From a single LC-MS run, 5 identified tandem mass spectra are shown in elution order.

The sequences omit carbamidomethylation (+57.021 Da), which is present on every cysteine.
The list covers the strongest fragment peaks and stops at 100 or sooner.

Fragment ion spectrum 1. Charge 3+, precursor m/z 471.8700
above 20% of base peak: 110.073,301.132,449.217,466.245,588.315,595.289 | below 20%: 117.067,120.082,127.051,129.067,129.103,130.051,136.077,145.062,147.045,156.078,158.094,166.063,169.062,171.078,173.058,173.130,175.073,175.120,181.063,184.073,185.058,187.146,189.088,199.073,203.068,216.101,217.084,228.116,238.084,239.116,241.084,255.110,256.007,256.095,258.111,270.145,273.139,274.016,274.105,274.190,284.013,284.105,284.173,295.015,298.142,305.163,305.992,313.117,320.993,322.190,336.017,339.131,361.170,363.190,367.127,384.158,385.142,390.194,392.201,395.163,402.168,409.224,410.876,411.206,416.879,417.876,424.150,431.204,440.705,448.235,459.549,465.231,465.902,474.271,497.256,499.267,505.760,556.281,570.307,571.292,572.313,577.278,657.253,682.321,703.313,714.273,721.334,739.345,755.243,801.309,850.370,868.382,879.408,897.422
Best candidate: GSQEGSEGSEGSFR (confident)
Calculated mass: 1412.5804 Da; Backbone bonds with an ion: 10 of 13
Peak assignments: {"117.07": "a2", "120.08": "imm. F", "127.05": "b2-H2O", "145.06": "b2", "158.09": "y1-NH3", "175.12": "y1", "189.09": "internal SE-CO", "199.07": "internal SE-H2O", "216.10": "internal SQ", "217.08": "internal SE", "255.11": "b3-H2O", "256.10": "b3-NH3", "258.11": "internal QE", "274.11": "internal EGS", "305.16": "y2-NH3", "322.19": "y2", "361.17": "y7-H2O++", "384.16": "b4-H2O", "385.14": "b4-NH3", "392.20": "y3-NH3", "402.17": "b4", "409.22": "y3", "448.24": "y4-H2O", "449.22": "y4-NH3", "466.25": "y4", "577.28": "y5-H2O", "595.29": "y5", "657.25": "b7-H2O", "682.32": "y6", "714.27": "b8-H2O", "721.33": "y7-H2O", "739.35": "y7", "801.31": "b9-H2O", "850.37": "y8-H2O", "868.38": "y8"}

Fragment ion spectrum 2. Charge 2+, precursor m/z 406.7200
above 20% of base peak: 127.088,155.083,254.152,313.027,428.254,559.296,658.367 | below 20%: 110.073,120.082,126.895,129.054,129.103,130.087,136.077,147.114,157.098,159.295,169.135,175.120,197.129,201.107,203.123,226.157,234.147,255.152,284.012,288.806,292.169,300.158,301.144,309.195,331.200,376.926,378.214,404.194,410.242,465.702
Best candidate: GPVMPPSK (fairly confident)
Calculated mass: 811.4262 Da; Backbone bonds with an ion: 7 of 7
Peak assignments: {"127.09": "a2", "129.10": "y1-H2O", "130.09": "y1-NH3", "147.11": "y1", "155.08": "b2", "169.14": "internal PV-CO", "197.13": "internal PV", "226.16": "a3", "234.15": "y2", "254.15": "b3", "331.20": "y3", "378.21": "y7++", "410.24": "y4-H2O", "428.25": "y4", "559.30": "y5", "658.37": "y6"}

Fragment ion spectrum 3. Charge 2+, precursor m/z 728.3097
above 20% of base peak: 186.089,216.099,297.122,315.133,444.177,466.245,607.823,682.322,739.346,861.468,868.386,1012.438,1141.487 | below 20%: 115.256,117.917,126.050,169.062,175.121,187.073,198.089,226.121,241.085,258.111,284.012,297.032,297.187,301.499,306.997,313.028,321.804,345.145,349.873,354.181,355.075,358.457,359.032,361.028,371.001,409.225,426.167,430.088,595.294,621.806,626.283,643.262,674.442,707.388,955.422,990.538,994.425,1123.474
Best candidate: (+42.01)-GSQEGSEGSEGSFR (confident)
Calculated mass: 1454.5910 Da; Backbone bonds with an ion: 11 of 13
Peak assignments: {"169.06": "b2-H2O", "175.12": "y1", "187.07": "b2", "198.09": "internal SQ-H2O", "216.10": "internal SQ", "258.11": "internal QE", "297.12": "b3-H2O", "315.13": "b3", "345.15": "internal SQE", "409.23": "y3", "426.17": "b4-H2O", "444.18": "b4", "466.25": "y4", "595.29": "y5", "682.32": "y6", "739.35": "y7", "868.39": "y8", "955.42": "y9", "994.43": "y10-H2O", "1012.44": "y10", "1123.47": "y11-H2O", "1141.49": "y11"}

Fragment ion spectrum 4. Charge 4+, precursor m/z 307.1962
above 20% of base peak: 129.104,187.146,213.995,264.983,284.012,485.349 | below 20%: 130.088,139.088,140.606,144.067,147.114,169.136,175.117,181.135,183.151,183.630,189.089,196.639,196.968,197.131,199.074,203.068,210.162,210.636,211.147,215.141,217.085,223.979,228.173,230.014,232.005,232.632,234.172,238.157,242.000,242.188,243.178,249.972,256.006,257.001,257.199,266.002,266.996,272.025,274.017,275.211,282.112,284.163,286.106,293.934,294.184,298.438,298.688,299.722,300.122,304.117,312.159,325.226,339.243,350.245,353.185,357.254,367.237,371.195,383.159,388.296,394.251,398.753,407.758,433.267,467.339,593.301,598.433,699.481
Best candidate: KVPSDTLPLKK (confident)
Calculated mass: 1224.7442 Da; Backbone bonds with an ion: 9 of 10
Peak assignments: {"129.10": "y1-H2O", "130.09": "y1-NH3", "147.11": "y1", "210.16": "b2-H2O", "211.15": "b2-NH3", "228.17": "b2", "243.18": "y4++", "257.20": "y2-H2O", "275.21": "y2", "282.11": "internal PSD-H2O", "284.16": "internal VPS", "286.11": "internal SDT-H2O", "299.72": "y5++", "300.12": "internal PSD", "304.12": "internal SDT", "325.23": "b3", "339.24": "internal PLK", "350.25": "y6++", "388.30": "y3", "394.25": "b4-H2O", "398.75": "y7-H2O++", "407.76": "y7++", "467.34": "y4-H2O", "485.35": "y4", "598.43": "y5", "699.48": "y6"}

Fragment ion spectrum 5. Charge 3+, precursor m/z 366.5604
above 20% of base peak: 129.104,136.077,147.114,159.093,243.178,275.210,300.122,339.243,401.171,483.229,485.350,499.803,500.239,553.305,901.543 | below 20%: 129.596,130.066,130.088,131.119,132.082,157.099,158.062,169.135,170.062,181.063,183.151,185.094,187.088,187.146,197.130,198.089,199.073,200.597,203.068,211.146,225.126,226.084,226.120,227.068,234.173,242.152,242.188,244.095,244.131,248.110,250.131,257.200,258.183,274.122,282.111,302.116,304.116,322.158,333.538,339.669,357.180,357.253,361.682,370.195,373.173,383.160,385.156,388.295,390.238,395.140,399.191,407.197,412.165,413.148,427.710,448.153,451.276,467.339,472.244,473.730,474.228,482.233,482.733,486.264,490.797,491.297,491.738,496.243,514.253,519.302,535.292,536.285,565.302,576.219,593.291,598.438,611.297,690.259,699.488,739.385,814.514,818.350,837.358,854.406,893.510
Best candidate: VPSDTLPLKK (confident)
Calculated mass: 1096.6492 Da; Backbone bonds with an ion: 9 of 9
Peak assignments: {"129.10": "y1-H2O", "129.60": "y2-NH3++", "130.09": "y1-NH3", "147.11": "y1", "169.14": "a2", "197.13": "b2", "243.18": "y4++", "257.20": "y2-H2O", "258.18": "y2-NH3", "275.21": "y2", "282.11": "internal PSD-H2O", "300.12": "internal PSD", "304.12": "internal SDT", "333.54": "y9+++", "339.24": "internal PLK", "388.30": "y3", "399.19": "b4", "401.17": "internal PSDT", "451.28": "y8++", "467.34": "y4-H2O", "472.24": "a5", "482.23": "b5-H2O", "485.35": "y4", "490.80": "y9-H2O++", "491.30": "y9-H2O++ isotope", "499.80": "y9++", "500.24": "b5", "514.25": "internal PSDTL", "598.44": "y5", "699.49": "y6", "814.51": "y7", "901.54": "y8"}

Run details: The biological source of the sample is Homo sapiens. The protease used was trypsin. How were the ions fragmented? By HCD.